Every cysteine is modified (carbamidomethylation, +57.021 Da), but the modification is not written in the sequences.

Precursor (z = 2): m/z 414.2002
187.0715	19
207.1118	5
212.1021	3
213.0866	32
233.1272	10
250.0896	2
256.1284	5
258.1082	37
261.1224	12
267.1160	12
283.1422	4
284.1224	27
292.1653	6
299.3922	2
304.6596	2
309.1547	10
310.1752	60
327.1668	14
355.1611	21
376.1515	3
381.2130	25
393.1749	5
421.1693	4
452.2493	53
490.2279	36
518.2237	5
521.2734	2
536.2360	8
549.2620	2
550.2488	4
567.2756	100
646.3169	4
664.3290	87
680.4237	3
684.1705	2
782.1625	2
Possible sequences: {"EVM[+15.9949]AAYK": 0.80}
Assignments: y2-H2O (292.1653) | y2 (310.1752) | b3 (376.1515) | y3 (381.2130) | y4 (452.2493) | a5 (490.2279) | b5 (518.2237)

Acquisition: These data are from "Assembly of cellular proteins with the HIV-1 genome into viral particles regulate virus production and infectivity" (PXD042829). The specimen is from Homo sapiens. Conditions of this sample: strain: SupT1; material: virion RNA interactome capture eluate (oligo(dT) capture of purified viral particles). Cleaved with trypsin. MS instrument: Q Exactive. The peak lists were processed by MaxQuant, which moves fragments of known charge to their 1+ m/z.